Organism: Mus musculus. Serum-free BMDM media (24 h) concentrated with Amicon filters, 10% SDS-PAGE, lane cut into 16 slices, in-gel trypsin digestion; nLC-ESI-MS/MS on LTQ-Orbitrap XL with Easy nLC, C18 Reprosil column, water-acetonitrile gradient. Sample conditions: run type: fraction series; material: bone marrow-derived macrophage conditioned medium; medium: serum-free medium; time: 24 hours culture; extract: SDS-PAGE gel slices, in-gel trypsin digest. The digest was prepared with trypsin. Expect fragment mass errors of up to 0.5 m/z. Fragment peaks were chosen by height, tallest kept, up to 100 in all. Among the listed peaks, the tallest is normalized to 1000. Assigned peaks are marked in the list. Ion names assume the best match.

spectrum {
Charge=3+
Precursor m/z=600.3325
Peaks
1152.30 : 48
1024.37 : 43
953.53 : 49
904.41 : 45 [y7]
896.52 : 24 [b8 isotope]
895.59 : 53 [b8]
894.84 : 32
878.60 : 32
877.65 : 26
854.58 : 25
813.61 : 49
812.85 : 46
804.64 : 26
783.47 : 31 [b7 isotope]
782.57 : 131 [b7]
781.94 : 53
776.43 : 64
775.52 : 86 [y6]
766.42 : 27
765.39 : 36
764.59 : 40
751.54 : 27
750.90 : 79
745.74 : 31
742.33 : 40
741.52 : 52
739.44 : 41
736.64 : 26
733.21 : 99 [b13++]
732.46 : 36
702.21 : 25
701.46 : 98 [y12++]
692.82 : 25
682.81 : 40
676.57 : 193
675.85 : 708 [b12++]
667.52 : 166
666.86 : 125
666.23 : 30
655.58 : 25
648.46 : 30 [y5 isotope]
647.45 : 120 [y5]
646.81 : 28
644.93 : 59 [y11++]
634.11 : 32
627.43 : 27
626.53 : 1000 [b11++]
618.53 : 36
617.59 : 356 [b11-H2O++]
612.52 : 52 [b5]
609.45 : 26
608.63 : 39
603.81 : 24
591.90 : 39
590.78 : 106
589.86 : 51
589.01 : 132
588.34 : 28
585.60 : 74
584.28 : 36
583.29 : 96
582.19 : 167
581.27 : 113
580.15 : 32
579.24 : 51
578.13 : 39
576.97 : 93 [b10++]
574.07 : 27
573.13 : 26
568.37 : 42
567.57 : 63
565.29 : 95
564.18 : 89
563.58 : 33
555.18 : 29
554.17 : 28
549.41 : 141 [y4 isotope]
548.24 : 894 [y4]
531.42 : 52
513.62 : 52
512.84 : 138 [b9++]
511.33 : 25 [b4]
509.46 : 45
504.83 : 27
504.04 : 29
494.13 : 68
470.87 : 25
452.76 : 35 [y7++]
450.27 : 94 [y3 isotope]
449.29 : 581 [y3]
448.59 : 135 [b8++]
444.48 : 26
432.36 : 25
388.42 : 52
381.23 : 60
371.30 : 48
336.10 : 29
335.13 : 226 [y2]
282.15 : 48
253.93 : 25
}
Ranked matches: {"[Carbamidomethyl]-QIVLTGILEQVVNC[Carbamidomethyl]R": "55%"}
Observed mass: 1797.976 Da